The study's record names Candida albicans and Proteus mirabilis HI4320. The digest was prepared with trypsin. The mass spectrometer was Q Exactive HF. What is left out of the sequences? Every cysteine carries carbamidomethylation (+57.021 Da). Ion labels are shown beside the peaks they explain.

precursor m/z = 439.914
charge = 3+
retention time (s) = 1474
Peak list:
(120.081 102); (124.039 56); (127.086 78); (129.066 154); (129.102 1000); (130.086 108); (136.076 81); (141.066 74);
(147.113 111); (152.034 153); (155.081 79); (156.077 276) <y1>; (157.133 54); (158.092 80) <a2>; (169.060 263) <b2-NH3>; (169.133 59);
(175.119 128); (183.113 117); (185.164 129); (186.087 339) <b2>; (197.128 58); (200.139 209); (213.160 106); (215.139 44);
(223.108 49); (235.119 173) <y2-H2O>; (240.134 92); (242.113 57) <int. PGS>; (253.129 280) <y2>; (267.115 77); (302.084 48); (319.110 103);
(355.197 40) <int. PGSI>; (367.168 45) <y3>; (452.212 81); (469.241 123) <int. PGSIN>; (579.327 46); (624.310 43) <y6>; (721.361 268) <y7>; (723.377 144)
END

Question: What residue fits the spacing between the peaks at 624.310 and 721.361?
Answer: Gap of 97.051 observed, consistent with residue mass 97.053 for proline (P).

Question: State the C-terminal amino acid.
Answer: H (histidine).

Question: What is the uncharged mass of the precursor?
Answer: 1316.720 Da = 3 × (m/z − 1.00728).

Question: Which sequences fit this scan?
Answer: GQVLAKPGSINPH
Estimated probability: 99%

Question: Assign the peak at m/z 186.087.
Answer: The ion at m/z 186.087 is b2, corresponding to the first 2 residues (GQ), charge 1+.

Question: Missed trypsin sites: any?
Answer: No missed cleavages.